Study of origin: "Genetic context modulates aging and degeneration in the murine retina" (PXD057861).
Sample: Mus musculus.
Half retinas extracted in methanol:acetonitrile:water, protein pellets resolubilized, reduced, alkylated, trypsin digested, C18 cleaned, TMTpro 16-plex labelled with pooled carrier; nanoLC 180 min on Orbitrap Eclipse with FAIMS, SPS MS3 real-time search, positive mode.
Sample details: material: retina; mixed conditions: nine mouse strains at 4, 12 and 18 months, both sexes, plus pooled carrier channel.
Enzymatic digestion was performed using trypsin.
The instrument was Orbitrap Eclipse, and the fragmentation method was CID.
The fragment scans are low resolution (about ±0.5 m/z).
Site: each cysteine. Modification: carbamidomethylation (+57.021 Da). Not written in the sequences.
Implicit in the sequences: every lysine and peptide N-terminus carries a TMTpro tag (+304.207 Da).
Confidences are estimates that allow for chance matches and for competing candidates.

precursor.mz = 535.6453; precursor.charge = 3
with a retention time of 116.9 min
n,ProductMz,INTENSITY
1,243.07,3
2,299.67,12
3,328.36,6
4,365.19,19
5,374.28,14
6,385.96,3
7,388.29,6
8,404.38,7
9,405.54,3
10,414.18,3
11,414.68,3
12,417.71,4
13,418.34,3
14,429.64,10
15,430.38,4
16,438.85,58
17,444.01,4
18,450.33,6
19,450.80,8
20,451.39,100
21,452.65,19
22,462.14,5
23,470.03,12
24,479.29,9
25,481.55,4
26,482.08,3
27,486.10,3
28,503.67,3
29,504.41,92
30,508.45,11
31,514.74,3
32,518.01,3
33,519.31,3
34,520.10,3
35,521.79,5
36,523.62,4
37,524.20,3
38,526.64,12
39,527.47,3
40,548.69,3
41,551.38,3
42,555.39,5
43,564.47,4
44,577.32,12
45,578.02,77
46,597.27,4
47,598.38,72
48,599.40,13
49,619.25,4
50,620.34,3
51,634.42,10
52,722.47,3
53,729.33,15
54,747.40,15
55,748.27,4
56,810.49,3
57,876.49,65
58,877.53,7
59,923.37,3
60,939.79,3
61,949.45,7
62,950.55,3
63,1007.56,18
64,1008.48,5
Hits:
1) DTLLEMFK (near certain)
Modified residues: only the fixed ones
Formula: C61[13C]14H123N11[15N]4O20S
Precursor mass error: +0.0 ppm
Explained intensity: 72%
Backbone bonds with an ion: 5 of 7
Protein match: Threonine--tRNA ligase 2, cytoplasmic (Tars3, Q8BLY2)
Position in protein: 291-298
Protein's organism: Mus musculus
Neutral mass: 1603.914 Da
Residues the ladder does not order: D1-L3
Fragment matches: y2++ (299.67), y3++ or b4-H2O++ (365.19), b4++ (374.28), y4++ or b5-H2O++ (429.64), b5++ (438.85), y1+ (451.39), b6++ (504.41), b7++ (578.02), y2+ (598.38), y2+ M+1 (599.40), b3+ (634.42), y3+ (729.33), b4+ (747.40), b4+ M+1 (748.27), b5+ (876.49), b5+ M+1 (877.53), b6+ (1007.56), b6+ M+1 (1008.48)